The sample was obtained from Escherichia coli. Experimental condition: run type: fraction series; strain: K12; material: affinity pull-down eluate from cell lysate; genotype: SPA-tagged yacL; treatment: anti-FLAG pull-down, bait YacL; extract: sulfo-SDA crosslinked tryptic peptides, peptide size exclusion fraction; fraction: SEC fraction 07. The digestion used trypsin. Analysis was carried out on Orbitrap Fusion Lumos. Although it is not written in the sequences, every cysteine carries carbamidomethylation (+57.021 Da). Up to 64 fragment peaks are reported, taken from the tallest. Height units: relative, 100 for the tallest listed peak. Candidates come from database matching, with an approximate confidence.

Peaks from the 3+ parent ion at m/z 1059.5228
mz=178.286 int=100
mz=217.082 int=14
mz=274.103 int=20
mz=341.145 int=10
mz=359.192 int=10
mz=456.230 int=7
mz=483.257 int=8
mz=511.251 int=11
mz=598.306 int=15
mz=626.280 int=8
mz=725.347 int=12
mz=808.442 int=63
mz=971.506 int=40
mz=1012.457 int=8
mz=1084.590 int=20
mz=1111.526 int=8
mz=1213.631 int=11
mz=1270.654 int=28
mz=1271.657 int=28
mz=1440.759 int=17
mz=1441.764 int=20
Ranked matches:
1) TDGLDPDQAVVDFYSLGLGEIYPIAASHGR	90%
Molecular formula: C142H214N36O47; Calculated monoisotopic mass: 3175.5462 Da; Error: +0.1 ppm; Share of listed intensity explained: 70%; Bond coverage: 12 of 29; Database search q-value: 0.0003
Peak identities: 808.442 = y8; 971.506 = y9; 1271.657 = y12 M+1; 1270.654 = y12; 1084.590 = y10; 274.103 = b3; 1441.764 = y14 M+1; 1440.759 = y14; 598.306 = y6; 217.082 = b2; 1213.631 = y11; 511.251 = int(FYSL); 341.145 = int(PDQ); 1111.526 = b11; 1012.457 = b10; 456.230 = y4